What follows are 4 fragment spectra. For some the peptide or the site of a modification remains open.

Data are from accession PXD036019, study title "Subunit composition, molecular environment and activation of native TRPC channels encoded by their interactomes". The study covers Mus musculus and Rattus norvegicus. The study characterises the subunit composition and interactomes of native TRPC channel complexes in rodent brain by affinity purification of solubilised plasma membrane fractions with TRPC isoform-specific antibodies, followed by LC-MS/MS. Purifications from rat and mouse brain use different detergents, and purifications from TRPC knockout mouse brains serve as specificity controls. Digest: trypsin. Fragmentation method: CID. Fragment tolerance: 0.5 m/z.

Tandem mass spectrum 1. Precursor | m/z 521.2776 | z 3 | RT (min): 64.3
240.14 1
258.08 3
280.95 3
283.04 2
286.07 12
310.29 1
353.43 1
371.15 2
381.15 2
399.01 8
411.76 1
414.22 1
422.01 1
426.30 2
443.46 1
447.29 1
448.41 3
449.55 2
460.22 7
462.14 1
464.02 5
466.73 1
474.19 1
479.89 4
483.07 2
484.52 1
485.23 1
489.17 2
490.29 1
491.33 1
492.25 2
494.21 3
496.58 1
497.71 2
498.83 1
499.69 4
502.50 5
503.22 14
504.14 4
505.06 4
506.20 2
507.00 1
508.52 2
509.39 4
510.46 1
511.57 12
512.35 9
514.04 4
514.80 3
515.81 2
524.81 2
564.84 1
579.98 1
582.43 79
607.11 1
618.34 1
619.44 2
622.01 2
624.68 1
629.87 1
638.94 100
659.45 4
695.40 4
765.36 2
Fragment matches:
* 460.22 = y8++
* 524.81 = y9++ +E
* 582.43 = y10++ +D
* 638.94 = y11++ +L
* 695.40 = y12++ +L
* 514.04 = b5
* 381.15 = b4-H2O
* 258.08 = a3
* 286.07 = b3 or y2-NH3
* 399.01 = b4 or b8++
Possible peptides: {"DGLLDEPGLSVYKR": "99%"}
Modifications: none; Elemental formula: C69H112N18O23; Theoretical neutral mass: 1560.8148 Da; Share of listed intensity explained: 61%; Bonds covered: 5 of 13; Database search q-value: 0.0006; Protein: Rhomboid-related protein 1 (Rhbdl1, Q8VC82); Species: Mus musculus

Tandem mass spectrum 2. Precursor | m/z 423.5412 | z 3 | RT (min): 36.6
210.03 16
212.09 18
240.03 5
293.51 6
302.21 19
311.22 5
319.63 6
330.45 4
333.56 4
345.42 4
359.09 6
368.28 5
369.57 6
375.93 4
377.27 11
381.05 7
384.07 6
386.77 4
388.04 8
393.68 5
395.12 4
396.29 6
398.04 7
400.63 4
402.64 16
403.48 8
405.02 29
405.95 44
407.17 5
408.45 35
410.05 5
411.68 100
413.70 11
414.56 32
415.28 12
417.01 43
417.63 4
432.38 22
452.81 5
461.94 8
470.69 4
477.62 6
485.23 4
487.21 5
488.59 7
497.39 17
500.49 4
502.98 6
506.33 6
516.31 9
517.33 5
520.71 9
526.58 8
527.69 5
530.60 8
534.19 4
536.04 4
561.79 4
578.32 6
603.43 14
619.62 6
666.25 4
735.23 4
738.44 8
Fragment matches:
* 516.31 = y4
* 603.43 = y5 +S
* 302.21 = y5++
* 666.25 = b6
* 377.27 = b7++ +S
* 461.94 = y8-H2O++
Possible peptides: {"EQASSYSLQQK": "90%"}
Modifications: none; Elemental formula: C53H85N15O21; Theoretical neutral mass: 1267.6044 Da; Share of listed intensity explained: 9%; Bonds covered: 2 of 10; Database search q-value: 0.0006

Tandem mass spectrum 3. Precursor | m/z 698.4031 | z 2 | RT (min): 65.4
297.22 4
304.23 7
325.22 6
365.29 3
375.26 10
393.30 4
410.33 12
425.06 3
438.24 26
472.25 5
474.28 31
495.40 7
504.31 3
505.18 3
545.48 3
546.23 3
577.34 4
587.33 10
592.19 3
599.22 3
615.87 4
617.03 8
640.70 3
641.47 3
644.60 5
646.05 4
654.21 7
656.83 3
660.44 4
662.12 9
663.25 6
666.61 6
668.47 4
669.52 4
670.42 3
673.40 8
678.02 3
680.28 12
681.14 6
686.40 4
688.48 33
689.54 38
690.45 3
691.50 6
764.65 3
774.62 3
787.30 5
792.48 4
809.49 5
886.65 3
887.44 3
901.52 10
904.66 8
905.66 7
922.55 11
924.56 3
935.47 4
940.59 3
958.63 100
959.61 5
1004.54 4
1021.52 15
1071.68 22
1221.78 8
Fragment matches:
* 304.23 = y2 +ER
* 375.26 = y3 +A
* 474.28 = y4 +V
* 587.33 = y5 +I
* 688.48 = y6 +T
* 901.52 = y8 +NV
* 958.63 = y9 +G
* 1071.68 = y10 +L
* 641.47 = y12++ +PI
* 325.22 = b4
* 438.24 = b5 +L
* 495.40 = b6 +G
* 809.49 = b9 +NVT
* 922.55 = b10 +I
* 1021.52 = b11 +V
* 1221.78 = b13 +AE
* 940.59 = y9-H2O
* 691.50 = b8-NH3
* 792.48 = b9-NH3
* 904.66 = b10-H2O
* 1004.54 = b11-NH3
* 297.22 = a4
* 410.33 = a5
* 689.54 = precursor-H2O++
* 959.61 = y9 isotope
Possible peptides: {"GGPILGNVTIVAER": "99%"}
Modifications: none; Elemental formula: C61H106N18O19; Theoretical neutral mass: 1394.7882 Da; Share of listed intensity explained: 69%; Bonds covered: 10 of 13; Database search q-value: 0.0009; Protein: Mitotic spindle organizing protein 2B (Mzt2b, A0ABK0M5Y9); Species: Rattus norvegicus

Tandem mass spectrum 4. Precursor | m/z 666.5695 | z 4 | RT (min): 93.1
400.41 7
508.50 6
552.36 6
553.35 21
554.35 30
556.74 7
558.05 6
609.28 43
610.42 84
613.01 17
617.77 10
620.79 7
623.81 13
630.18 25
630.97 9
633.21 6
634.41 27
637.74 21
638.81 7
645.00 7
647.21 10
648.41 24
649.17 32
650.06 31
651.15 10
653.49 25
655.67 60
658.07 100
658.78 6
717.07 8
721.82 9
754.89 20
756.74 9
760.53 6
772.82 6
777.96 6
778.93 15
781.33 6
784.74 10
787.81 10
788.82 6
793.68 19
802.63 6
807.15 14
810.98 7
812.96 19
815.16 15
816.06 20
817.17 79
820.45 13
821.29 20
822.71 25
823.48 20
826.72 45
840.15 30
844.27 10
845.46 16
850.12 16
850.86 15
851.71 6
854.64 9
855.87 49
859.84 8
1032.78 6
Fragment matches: -
Possible peptides: unassigned